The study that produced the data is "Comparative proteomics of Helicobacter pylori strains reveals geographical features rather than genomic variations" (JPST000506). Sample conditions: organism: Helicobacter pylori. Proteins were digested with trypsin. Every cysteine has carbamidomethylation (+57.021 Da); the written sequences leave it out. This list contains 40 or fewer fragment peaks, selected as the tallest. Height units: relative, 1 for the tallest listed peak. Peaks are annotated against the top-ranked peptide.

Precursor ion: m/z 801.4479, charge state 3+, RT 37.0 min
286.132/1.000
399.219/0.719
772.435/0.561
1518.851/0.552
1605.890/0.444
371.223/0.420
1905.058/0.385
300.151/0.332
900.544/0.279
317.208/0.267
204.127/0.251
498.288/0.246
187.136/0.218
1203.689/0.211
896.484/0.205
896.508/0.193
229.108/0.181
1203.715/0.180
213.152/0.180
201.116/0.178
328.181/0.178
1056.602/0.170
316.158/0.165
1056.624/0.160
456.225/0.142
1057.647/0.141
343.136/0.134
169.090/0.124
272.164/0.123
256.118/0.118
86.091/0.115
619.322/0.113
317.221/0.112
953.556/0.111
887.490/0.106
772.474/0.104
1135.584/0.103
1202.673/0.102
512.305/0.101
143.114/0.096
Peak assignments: no ion series assigned
Peptide: unknown
Measured neutral mass: 2401.322 Da